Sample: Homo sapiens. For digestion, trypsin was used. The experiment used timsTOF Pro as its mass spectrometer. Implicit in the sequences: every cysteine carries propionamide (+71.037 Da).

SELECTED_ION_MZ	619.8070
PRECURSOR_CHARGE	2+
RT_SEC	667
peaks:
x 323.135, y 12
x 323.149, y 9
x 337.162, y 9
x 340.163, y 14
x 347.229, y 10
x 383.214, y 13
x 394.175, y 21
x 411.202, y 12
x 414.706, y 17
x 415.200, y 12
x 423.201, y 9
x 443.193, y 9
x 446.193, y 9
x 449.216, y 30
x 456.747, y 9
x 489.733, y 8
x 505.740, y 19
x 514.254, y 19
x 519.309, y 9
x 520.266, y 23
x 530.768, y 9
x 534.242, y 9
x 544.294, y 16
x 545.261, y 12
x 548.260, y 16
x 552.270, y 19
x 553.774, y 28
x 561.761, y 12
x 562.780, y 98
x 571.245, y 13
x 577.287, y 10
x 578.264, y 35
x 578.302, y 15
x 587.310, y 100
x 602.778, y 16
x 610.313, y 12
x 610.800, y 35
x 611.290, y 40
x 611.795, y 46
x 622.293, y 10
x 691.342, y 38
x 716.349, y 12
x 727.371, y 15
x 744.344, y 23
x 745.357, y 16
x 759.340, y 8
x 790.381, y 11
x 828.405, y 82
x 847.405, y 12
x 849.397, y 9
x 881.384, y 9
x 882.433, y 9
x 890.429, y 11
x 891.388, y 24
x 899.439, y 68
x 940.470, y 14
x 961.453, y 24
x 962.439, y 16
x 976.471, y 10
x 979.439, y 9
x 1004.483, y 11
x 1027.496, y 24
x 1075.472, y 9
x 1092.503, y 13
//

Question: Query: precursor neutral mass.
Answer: 1237.599 Da = 2 × (m/z − 1.00728).

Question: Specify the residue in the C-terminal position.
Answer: Lysine, K.

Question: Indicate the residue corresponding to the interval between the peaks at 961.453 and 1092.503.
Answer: Peak-to-peak difference 131.050; matches methionine (M), residue mass 131.040.

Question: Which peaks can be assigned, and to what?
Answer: 449.216 is y4; 578.264 is y5 +E; 691.342 is y6 +I; 828.405 is y7 +H; 414.706 is y7 2+; 899.439 is y8 +A; 1027.496 is y9 +Q; 514.254 is y9 2+; 562.780 is y10 2+ +P; 340.163 is b3 +NPQ; 411.202 is b4 +A; 548.260 is b5 +H; 790.381 is b7 +IE; 847.405 is b8 +G; 961.453 is b9 +N; 1092.503 is b10 +M; 505.740 is y9-NH3 2+; 553.774 is y10-H2O 2+; 323.135 is b3-NH3; 394.175 is b4-NH3; 415.200 is b8-H2O 2+; 1075.472 is b10-NH3; 520.266 is a5; 610.800 is precursor-H2O 2+; 611.290 is precursor-NH3 2+; 337.162 is internal-QAH; 611.795 is precursor-NH3 2+ iso1

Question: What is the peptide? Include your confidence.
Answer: NPQAHIEGNMK
Posterior probability: 0.99

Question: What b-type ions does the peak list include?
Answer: b3, b4, b5, b7, b8, b9 and b10.

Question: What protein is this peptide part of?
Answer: GDP-mannose 4,6 dehydratase (GMDS, O60547), residues 71 to 81.